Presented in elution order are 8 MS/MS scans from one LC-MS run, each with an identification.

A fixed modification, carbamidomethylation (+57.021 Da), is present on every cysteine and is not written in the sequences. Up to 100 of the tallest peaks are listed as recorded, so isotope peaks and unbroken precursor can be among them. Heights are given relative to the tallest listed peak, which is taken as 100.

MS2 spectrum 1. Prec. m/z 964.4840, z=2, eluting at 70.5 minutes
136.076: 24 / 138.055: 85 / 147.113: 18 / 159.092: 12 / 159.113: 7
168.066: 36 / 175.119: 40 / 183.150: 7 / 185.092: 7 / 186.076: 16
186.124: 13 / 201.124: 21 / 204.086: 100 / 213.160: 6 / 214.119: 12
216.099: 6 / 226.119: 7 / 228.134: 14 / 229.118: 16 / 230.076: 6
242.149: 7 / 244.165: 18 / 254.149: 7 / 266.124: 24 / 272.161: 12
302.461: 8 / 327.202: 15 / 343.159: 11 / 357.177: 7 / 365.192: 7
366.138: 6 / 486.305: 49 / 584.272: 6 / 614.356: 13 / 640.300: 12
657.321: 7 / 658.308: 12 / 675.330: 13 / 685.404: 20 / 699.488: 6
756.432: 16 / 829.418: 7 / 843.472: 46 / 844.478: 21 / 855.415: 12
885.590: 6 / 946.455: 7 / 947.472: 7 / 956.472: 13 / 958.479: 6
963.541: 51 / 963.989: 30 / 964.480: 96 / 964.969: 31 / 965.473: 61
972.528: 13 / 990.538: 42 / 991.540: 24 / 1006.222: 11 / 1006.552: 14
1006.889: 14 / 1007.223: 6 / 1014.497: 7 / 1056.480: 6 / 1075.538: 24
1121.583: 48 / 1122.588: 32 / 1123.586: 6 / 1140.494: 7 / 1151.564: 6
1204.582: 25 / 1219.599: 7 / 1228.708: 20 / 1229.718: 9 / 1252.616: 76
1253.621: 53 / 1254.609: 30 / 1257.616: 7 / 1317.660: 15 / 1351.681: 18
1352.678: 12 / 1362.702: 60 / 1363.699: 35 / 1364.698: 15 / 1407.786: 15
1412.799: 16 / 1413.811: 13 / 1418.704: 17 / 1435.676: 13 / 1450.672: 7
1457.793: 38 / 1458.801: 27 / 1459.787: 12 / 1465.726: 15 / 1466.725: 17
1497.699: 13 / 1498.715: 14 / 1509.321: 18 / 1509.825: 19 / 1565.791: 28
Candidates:
  ATSTTNVMMFSAAQPLTR isolated at M+1, probability 0.99
Peaks accounted for: 175.119 [y1] | 343.159 [b4-H2O] | 486.305 [y4] | 614.356 [y5] | 657.321 [b7-H2O] | 658.308 [b7-NH3] | 675.330 [b7] | 685.404 [y6] | 756.432 [y7] | 843.472 [y8] | 844.478 [y8 M+1] | 972.528 [y9-H2O] | 990.538 [y9] | 991.540 [y9 M+1] | 1121.583 [y10] | 1122.588 [y10 M+1] | 1123.586 [y10 M+2] | 1252.616 [y11] | 1253.621 [y11 M+1] | 1351.681 [y12] | 1352.678 [y12 M+1] | 1465.726 [y13] | 1466.725 [y13 M+1]

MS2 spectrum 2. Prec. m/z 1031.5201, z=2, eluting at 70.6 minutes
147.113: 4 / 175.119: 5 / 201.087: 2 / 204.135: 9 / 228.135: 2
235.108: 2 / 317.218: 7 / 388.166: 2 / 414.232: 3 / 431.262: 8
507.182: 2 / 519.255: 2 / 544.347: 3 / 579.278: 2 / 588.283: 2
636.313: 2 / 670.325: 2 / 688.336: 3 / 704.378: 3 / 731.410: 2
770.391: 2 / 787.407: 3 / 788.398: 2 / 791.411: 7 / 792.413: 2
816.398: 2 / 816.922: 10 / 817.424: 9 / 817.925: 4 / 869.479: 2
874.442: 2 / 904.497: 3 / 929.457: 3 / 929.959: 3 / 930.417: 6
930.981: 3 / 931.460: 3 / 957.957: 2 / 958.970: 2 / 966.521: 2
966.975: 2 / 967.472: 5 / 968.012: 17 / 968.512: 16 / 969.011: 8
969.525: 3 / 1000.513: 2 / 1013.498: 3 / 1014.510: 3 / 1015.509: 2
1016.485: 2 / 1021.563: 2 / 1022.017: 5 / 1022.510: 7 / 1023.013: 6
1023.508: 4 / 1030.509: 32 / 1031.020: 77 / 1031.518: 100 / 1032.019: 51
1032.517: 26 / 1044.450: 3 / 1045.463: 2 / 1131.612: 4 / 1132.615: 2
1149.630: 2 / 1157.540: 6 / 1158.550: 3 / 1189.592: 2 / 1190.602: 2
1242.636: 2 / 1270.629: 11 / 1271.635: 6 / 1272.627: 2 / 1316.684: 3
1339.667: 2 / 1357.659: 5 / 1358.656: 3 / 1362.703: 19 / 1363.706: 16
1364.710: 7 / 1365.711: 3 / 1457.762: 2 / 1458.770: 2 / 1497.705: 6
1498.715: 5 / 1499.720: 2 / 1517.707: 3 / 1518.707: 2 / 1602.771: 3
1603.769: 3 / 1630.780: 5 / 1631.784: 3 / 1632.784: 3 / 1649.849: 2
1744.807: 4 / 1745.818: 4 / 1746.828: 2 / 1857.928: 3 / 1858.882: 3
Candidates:
  AEIDTREDNLLSCINLGK isolated at M+1, probability 0.99
Peaks accounted for: 147.113 [y1] | 201.087 [b2] | 204.135 [y2] | 228.135 [internal NL] | 317.218 [y3] | 388.166 [internal CIN] | 414.232 [y4-NH3] | 431.262 [y4] | 544.347 [y5] | 579.278 [b10^2] | 670.325 [b12-H2O^2] | 688.336 [y12^2] | 704.378 [y6] | 791.411 [y7] | 792.413 [y7 M+1] | 816.922 [y14^2] | 817.424 [y14^2 M+1] | 817.925 [y14^2 M+2] | 874.442 [y15^2] | 904.497 [y8] | 929.457 [b16^2] | 929.959 [b16^2 M+1] | 930.417 [b8] | 930.981 [y16^2] | 957.957 [b17^2] | 1022.017 [prec-H2O^2] | 1022.510 [prec-NH3^2] | 1023.013 [prec-NH3^2 M+1] | 1023.508 [prec-NH3^2 M+2] | 1031.020 [prec^2] | 1031.518 [prec^2 M+1] | 1032.019 [prec^2 M+2] | 1032.517 [prec^2 M+3] | 1044.450 [b9] | 1131.612 [y10] | 1132.615 [y10 M+1] | 1157.540 [b10] | 1158.550 [b10 M+1] | 1242.636 [a11] | 1270.629 [b11] | 1271.635 [b11 M+1] | 1339.667 [b12-H2O] | 1357.659 [b12] | 1358.656 [b12 M+1] | 1517.707 [b13] | 1518.707 [b13 M+1] | 1602.771 [a14] | 1603.769 [a14 M+1] | 1630.780 [b14] | 1631.784 [b14 M+1] | 1632.784 [b14 M+2] | 1744.807 [b15] | 1745.818 [b15 M+1] | 1746.828 [b15 M+2] | 1857.928 [b16]

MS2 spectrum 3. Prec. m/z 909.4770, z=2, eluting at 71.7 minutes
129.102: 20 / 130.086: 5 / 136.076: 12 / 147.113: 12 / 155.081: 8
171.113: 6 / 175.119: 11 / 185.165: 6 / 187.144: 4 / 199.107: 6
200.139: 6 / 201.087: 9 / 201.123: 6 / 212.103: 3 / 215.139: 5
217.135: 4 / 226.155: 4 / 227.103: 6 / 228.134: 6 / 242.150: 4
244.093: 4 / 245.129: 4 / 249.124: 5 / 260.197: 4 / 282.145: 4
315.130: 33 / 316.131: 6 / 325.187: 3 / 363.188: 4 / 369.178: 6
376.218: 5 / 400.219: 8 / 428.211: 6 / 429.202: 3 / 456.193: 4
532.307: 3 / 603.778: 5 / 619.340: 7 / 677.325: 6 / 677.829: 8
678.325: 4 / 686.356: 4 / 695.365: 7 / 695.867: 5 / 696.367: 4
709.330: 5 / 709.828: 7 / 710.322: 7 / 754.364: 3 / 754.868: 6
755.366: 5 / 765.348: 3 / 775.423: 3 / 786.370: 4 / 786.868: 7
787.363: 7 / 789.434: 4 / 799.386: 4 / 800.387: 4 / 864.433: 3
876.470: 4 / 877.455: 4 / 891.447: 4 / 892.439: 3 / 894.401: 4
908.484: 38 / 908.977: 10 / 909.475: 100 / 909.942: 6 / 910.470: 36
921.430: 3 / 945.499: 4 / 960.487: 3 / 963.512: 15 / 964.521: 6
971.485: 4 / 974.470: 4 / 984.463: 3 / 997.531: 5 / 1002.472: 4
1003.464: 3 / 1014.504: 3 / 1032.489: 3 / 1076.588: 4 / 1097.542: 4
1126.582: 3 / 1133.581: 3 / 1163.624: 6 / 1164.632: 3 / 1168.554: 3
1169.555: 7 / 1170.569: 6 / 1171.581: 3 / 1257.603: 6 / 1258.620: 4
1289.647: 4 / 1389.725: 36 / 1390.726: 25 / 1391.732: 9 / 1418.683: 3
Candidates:
  AENLPESISSAVSGVTQK isolated at M+1, probability 0.99
Peaks accounted for: 129.102 [y1-H2O] | 130.086 [y1-NH3] | 147.113 [y1] | 201.087 [b2] | 315.130 [b3] | 316.131 [b3 M+1] | 325.187 [internal NLP] | 376.218 [y3] | 400.219 [a4] | 428.211 [b4] | 532.307 [y5] | 619.340 [y6] | 686.356 [y14-H2O^2] | 695.365 [y14^2] | 695.867 [y14^2 M+1] | 696.367 [y14^2 M+2] | 789.434 [y8] | 864.433 [y17-H2O^2] | 876.470 [y9] | 945.499 [y10-H2O] | 963.512 [y10] | 964.521 [y10 M+1] | 1076.588 [y11] | 1163.624 [y12] | 1164.632 [y12 M+1] | 1389.725 [y14] | 1390.726 [y14 M+1] | 1391.732 [y14 M+2]

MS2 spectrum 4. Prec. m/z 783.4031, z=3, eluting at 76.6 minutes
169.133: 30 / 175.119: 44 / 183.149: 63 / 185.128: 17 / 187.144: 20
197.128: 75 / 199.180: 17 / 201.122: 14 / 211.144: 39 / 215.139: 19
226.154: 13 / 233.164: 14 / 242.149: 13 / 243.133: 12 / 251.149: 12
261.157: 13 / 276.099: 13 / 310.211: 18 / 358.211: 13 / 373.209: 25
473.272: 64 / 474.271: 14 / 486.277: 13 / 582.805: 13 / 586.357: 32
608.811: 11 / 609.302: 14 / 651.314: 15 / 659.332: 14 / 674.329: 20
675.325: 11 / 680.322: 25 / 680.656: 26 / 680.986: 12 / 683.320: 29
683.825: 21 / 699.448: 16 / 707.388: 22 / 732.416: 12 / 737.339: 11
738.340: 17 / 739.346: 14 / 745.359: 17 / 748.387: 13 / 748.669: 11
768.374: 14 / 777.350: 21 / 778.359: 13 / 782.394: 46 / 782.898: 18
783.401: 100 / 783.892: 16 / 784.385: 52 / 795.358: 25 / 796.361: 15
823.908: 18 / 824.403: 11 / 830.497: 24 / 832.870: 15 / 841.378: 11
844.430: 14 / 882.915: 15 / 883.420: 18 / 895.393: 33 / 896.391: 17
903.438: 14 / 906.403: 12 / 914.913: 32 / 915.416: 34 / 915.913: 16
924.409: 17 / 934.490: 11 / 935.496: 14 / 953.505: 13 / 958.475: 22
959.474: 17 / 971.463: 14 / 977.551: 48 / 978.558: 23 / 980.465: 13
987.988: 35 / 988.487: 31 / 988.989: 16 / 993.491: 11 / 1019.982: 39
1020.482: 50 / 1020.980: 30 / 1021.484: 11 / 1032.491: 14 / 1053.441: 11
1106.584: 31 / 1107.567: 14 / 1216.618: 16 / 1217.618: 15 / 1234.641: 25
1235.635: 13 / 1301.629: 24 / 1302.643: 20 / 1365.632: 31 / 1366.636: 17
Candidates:
  VPIPIFQGMPM[Oxidation]YNHGNYVVR, probability 0.90
Peaks accounted for: 169.133 [a2] | 175.119 [y1] | 197.128 [b2] | 310.211 [b3] | 358.211 [internal PIF] | 674.329 [internal PIFQGM] | 680.322 [y17^3] | 680.656 [y17^3 M+1] | 680.986 [y17^3 M+2] | 683.320 [y11^2] | 683.825 [y11^2 M+1] | 707.388 [y6] | 777.350 [y13^2] | 832.870 [y14-NH3^2] | 841.378 [y14^2] | 882.915 [y15-CH4SO^2] | 883.420 [y15-CH4SO^2 M+1] | 906.403 [y15-NH3^2] | 914.913 [y15^2] | 915.416 [y15^2 M+1] | 915.913 [y15^2 M+2] | 958.475 [y8] | 959.474 [y8 M+1] | 971.463 [y16^2] | 987.988 [y17-CH4SO^2] | 988.487 [y17-CH4SO^2 M+1] | 988.989 [y17-CH4SO^2 M+2] | 1019.982 [y17^2] | 1020.482 [y17^2 M+1] | 1020.980 [y17^2 M+2] | 1021.484 [y17^2 M+3] | 1301.629 [y11-CH4SO] | 1302.643 [y11-CH4SO M+1] | 1365.632 [y11] | 1366.636 [y11 M+1]

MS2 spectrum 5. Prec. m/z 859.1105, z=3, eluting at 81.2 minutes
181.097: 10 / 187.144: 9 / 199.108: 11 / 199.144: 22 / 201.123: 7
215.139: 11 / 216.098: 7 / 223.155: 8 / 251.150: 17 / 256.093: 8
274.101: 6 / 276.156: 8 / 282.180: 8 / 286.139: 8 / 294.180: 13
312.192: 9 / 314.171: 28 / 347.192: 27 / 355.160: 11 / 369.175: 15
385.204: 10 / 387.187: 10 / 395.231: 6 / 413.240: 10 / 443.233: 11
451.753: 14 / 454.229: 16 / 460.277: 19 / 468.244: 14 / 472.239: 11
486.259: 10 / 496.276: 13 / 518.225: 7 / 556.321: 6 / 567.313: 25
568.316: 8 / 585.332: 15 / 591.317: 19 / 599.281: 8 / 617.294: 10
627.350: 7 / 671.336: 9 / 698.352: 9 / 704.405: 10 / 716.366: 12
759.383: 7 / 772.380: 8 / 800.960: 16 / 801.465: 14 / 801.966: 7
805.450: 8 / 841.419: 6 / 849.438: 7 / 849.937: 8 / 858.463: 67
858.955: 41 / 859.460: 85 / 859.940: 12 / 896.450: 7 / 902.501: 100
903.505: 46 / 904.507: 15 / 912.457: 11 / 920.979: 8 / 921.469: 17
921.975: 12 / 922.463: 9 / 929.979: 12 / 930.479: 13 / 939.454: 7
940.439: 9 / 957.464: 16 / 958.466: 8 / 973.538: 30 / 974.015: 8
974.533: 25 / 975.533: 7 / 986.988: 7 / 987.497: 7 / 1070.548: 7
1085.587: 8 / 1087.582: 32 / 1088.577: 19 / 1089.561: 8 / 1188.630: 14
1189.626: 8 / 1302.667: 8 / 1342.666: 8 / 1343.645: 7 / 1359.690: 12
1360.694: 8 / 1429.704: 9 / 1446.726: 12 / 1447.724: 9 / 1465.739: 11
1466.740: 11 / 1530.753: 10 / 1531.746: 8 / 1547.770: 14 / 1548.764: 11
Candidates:
  VVDASIMPTITSGNTNAPTLMIAEK isolated at M+1, probability 0.99
Peaks accounted for: 181.097 [internal PT-H2O] | 187.144 [internal TI-CO] | 199.108 [internal PT] | 199.144 [b2] | 201.123 [internal SI] | 215.139 [internal TI] | 216.098 [internal NT] | 256.093 [internal DAS-H2O] | 274.101 [internal DAS] | 276.156 [y2] | 286.139 [internal VDA] | 294.180 [internal PTI-H2O] | 312.192 [internal PTI] | 314.171 [b3] | 347.192 [y3] | 385.204 [b4] | 387.187 [internal DASI] | 413.240 [internal PTIT] | 443.233 [internal IMPT] | 451.753 [y8^2] | 454.229 [b5-H2O] | 460.277 [y4] | 472.239 [b5] | 567.313 [b6-H2O] | 568.316 [b6-H2O M+1] | 585.332 [b6] | 591.317 [y5] | 627.350 [internal PTLMIA] | 671.336 [y13-H2O^2] | 698.352 [b7-H2O] | 704.405 [y6] | 716.366 [b7] | 805.450 [y7] | 896.450 [b9-H2O] | 902.501 [y8] | 903.505 [y8 M+1] | 904.507 [y8 M+2] | 920.979 [y18-H2O^2] | 921.469 [y18-NH3^2] | 921.975 [y18-NH3^2 M+1] | 929.979 [y18^2] | 930.479 [y18^2 M+1] | 973.538 [y9] | 974.533 [y9 M+1] | 975.533 [y9 M+2] | 1070.548 [y10-NH3] | 1087.582 [y10] | 1088.577 [y10 M+1] | 1188.630 [y11] | 1189.626 [y11 M+1] | 1302.667 [y12] | 1342.666 [y13-NH3] | 1359.690 [y13] | 1360.694 [y13 M+1] | 1429.704 [y14-NH3] | 1446.726 [y14] | 1447.724 [y14 M+1] | 1530.753 [y15-NH3] | 1531.746 [y15-NH3 M+1] | 1547.770 [y15] | 1548.764 [y15 M+1]

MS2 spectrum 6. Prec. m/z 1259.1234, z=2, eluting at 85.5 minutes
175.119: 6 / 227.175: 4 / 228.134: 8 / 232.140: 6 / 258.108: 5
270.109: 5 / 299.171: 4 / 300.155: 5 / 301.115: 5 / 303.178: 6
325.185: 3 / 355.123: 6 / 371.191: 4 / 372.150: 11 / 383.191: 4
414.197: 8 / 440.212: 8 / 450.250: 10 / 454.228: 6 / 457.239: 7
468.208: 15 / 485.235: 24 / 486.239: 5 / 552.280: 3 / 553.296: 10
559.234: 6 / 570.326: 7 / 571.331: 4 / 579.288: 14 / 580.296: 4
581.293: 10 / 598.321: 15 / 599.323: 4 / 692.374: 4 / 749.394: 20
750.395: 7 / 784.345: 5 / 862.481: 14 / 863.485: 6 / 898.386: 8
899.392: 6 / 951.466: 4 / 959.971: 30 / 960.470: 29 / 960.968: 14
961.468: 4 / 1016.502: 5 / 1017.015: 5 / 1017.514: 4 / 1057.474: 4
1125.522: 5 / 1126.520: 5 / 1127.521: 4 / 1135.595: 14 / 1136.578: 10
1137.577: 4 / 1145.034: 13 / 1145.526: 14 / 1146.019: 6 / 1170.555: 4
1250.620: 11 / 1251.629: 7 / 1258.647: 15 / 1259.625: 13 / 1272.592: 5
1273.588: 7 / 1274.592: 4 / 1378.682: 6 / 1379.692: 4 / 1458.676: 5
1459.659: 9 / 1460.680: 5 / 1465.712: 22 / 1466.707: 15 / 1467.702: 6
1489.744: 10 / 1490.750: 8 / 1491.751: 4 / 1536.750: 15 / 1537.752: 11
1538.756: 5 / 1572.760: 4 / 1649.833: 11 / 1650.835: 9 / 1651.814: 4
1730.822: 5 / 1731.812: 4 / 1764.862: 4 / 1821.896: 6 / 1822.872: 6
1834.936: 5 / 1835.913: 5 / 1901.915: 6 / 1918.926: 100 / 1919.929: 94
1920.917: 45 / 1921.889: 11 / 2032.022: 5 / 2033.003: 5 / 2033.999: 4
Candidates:
  LNADALPGDLASQDCILGLEFAGR isolated at M+1, probability 0.99
Peaks accounted for: 175.119 [y1] | 227.175 [internal IL] | 228.134 [b2] | 232.140 [y2] | 258.108 [internal ADA] | 270.109 [internal PGD] | 299.171 [b3] | 300.155 [internal DAL] | 301.115 [internal NAD] | 303.178 [y3] | 371.191 [internal ADAL] | 372.150 [internal NADA] | 383.191 [internal LPGD] | 414.197 [b4] | 450.250 [y4] | 454.228 [internal PGDLA] | 457.239 [a5] | 468.208 [b5-NH3] | 485.235 [b5] | 486.239 [b5 M+1] | 570.326 [a6] | 571.331 [a6 M+1] | 579.288 [y5] | 580.296 [y5 M+1] | 581.293 [b6-NH3] | 598.321 [b6] | 599.323 [b6 M+1] | 692.374 [y6] | 749.394 [y7] | 750.395 [y7 M+1] | 862.481 [y8] | 863.485 [y8 M+1] | 951.466 [y18-NH3^2] | 959.971 [y18^2] | 960.470 [y18^2 M+1] | 960.968 [y18^2 M+2] | 961.468 [y18^2 M+3] | 1135.595 [y10] | 1250.620 [y11] | 1251.629 [y11 M+1] | 1378.682 [y12] | 1379.692 [y12 M+1] | 1465.712 [y13] | 1466.707 [y13 M+1] | 1467.702 [y13 M+2] | 1536.750 [y14] | 1537.752 [y14 M+1] | 1538.756 [y14 M+2] | 1649.833 [y15] | 1650.835 [y15 M+1] | 1764.862 [y16] | 1821.896 [y17] | 1901.915 [y18-NH3] | 1918.926 [y18] | 1919.929 [y18 M+1] | 1920.917 [y18 M+2] | 2032.022 [y19]

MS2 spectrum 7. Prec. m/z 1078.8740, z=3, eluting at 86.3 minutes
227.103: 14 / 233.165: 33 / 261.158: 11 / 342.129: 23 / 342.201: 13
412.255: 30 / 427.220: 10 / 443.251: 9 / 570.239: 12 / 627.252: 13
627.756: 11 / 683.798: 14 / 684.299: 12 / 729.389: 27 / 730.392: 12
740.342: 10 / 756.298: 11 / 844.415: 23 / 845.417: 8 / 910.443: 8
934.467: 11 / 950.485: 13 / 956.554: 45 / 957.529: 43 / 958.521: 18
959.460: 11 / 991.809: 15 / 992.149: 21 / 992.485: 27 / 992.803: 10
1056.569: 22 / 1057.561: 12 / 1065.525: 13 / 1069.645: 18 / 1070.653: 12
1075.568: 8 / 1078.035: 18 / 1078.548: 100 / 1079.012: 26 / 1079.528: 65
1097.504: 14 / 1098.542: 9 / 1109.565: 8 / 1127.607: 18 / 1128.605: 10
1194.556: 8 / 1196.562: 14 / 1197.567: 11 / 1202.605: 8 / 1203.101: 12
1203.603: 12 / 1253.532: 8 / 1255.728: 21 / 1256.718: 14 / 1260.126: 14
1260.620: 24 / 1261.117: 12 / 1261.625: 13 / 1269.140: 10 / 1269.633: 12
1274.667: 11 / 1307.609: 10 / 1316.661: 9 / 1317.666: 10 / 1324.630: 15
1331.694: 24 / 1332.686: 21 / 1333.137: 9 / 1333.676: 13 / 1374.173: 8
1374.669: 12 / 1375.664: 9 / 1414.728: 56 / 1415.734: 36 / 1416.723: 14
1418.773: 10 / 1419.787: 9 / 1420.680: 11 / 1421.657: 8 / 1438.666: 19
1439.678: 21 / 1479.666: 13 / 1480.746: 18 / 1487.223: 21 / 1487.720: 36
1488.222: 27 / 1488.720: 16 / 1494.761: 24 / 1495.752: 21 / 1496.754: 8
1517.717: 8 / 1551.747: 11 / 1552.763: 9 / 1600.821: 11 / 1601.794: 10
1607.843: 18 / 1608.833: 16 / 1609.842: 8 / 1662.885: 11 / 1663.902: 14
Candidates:
  FLPEDIDADLCSHIIYGFAVLDGSSHTIK isolated at M+1, probability 0.99
Peaks accounted for: 233.165 [a2] | 261.158 [b2] | 342.129 [internal PED] | 570.239 [internal PEDID] | 729.389 [y7] | 730.392 [y7 M+1] | 844.415 [y8] | 845.417 [y8 M+1] | 959.460 [y26^3] | 991.809 [y27^3] | 992.149 [y27^3 M+1] | 992.485 [y27^3 M+2] | 1056.569 [y10] | 1109.565 [y20^2] | 1127.607 [y11] | 1128.605 [y11 M+1] | 1202.605 [y22^2] | 1203.101 [y22^2 M+1] | 1203.603 [y22^2 M+2] | 1260.126 [y23^2] | 1260.620 [y23^2 M+1] | 1261.117 [y23^2 M+2] | 1261.625 [y23^2 M+3] | 1274.667 [y12] | 1316.661 [y24^2] | 1331.694 [y13] | 1374.173 [y25^2] | 1374.669 [y25^2 M+1] | 1487.223 [y27^2] | 1487.720 [y27^2 M+1] | 1488.222 [y27^2 M+2] | 1488.720 [y27^2 M+3] | 1494.761 [y14] | 1495.752 [y14 M+1] | 1496.754 [y14 M+2] | 1607.843 [y15] | 1608.833 [y15 M+1] | 1609.842 [y15 M+2]

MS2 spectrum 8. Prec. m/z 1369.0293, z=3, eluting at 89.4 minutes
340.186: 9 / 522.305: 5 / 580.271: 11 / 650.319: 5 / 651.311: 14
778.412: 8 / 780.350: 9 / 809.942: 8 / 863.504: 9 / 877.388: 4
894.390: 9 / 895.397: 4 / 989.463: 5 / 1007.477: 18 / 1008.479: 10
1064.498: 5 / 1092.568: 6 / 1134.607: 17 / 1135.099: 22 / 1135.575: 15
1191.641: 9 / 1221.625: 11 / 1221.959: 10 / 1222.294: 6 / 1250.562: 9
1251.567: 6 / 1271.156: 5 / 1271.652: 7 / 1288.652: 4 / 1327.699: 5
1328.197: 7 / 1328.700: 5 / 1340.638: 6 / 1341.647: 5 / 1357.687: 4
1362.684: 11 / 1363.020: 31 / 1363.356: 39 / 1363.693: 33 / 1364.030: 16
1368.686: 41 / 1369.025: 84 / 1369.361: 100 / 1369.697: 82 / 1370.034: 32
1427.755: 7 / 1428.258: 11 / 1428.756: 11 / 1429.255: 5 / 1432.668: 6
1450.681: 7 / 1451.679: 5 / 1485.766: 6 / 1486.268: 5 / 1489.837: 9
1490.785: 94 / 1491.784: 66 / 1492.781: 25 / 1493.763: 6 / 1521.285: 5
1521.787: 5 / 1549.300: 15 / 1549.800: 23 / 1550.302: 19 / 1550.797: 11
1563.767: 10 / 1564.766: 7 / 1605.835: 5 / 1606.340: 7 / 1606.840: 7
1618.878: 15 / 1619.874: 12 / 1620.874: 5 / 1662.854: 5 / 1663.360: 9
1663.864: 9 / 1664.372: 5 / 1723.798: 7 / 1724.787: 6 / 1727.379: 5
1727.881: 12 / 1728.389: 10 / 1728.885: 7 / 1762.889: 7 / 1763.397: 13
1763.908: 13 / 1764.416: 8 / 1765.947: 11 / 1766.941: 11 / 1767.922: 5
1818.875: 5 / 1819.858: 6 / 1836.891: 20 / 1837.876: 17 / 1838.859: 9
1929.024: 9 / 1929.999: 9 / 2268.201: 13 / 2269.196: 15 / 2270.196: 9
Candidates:
  ELAEHAENLGADSILCLPELYFKPTTVNDLVEYLAR isolated at M+1, probability 0.99
Peaks accounted for: 340.186 [internal LPE] | 522.305 [y4] | 580.271 [b5] | 650.319 [internal PELYF] | 651.311 [b6] | 778.412 [internal PELYFK] | 780.350 [b7] | 809.942 [y14^2] | 863.504 [y7] | 894.390 [b8] | 895.397 [b8 M+1] | 989.463 [b9-H2O] | 1007.477 [b9] | 1008.479 [b9 M+1] | 1064.498 [b10] | 1092.568 [y9] | 1134.607 [y19^2] | 1135.099 [y19^2 M+1] | 1191.641 [y10] | 1250.562 [b12] | 1251.567 [b12 M+1] | 1271.156 [y21^2] | 1271.652 [y21^2 M+1] | 1327.699 [y22^2] | 1328.197 [y22^2 M+1] | 1328.700 [y22^2 M+2] | 1362.684 [prec-H2O^3] | 1363.020 [prec-H2O^3 M+1] | 1363.356 [prec-H2O^3 M+2] | 1363.693 [prec-H2O^3 M+3] | 1368.686 [prec^3] | 1369.025 [prec^3 M+1] | 1369.361 [prec^3 M+2] | 1369.697 [prec^3 M+3] | 1427.755 [y24^2] | 1428.258 [y24^2 M+1] | 1428.756 [y24^2 M+2] | 1429.255 [y24^2 M+3] | 1432.668 [b14-H2O] | 1450.681 [b14] | 1451.679 [b14 M+1] | 1490.785 [y13] | 1491.784 [y13 M+1] | 1492.781 [y13 M+2] | 1549.300 [y27^2] | 1549.800 [y27^2 M+1] | 1550.302 [y27^2 M+2] | 1550.797 [y27^2 M+3] | 1563.767 [b15] | 1564.766 [b15 M+1] | 1605.835 [y28^2] | 1606.340 [y28^2 M+1] | 1606.840 [y28^2 M+2] | 1618.878 [y14] | 1619.874 [y14 M+1] | 1620.874 [y14 M+2] | 1662.854 [y29^2] | 1663.360 [y29^2 M+1] | 1663.864 [y29^2 M+2] | 1664.372 [y29^2 M+3] | 1723.798 [b16] | 1724.787 [b16 M+1] | 1727.379 [b31^2] | 1727.881 [b31^2 M+1] | 1728.389 [b31^2 M+2] | 1728.885 [b31^2 M+3] | 1762.889 [y31^2] | 1763.397 [y31^2 M+1] | 1763.908 [y31^2 M+2] | 1764.416 [y31^2 M+3] | 1765.947 [y15] | 1766.941 [y15 M+1] | 1818.875 [b17-H2O] | 1836.891 [b17] | 1929.024 [y16] | 2268.201 [y19] | 2269.196 [y19 M+1] | 2270.196 [y19 M+2]

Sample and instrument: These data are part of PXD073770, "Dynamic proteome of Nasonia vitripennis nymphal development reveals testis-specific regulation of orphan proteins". Species of origin: Nasonia vitripennis. Digestion was done with trypsin. Measured on Q Exactive HF.